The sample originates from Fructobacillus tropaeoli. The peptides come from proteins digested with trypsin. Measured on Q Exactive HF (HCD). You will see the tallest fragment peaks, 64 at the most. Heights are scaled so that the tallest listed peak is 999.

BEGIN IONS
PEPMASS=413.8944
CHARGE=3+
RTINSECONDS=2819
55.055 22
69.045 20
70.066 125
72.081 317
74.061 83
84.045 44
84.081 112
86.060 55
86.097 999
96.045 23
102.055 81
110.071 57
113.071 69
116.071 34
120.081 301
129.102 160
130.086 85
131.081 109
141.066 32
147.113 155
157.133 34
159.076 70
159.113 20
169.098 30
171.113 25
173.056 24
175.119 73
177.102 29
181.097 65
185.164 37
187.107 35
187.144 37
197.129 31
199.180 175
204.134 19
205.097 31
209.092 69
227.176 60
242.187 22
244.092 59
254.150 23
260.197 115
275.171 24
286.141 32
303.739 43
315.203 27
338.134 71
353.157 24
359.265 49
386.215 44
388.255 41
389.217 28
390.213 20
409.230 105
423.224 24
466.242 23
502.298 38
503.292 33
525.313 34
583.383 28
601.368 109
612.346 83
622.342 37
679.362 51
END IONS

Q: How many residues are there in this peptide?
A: A total of 13 residues.

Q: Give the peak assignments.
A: 147.113 [y1 +K], 74.061 [y1^2], 260.197 [y2 +L], 388.255 [y4 +GA], 525.313 [y5 +H], 612.346 [y6 +S], 159.076 [b2 +GT], 129.102 [y1-H2O], 130.086 [y1-NH3], 242.187 [y2-H2O], 141.066 [b2-H2O], 254.150 [b3-H2O], 131.081 [a2], 244.092 [internal GDA], 286.141 [internal LGD], 353.157 [internal SHGA], 84.081 [immonium K-NH3], 86.097 [immonium L/I], 110.071 [immonium H]

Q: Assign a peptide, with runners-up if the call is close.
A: GTLGDAISHGALK, near certain, 99%

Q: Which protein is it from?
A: Citrate lyase alpha chain (R53137_KAKDMLNK_00189, A0ABN9YJN4), residues 128 to 140 (other genes whose proteins hold it: 1).

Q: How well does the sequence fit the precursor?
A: Expected m/z 413.8946; deviation -0.4 ppm.

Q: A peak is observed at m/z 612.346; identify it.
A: At m/z 612.346 the ion is y6, which denotes the last 6 residues (SHGALK), charge 1+.

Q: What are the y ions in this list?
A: y1, y2, y4, y5 and y6.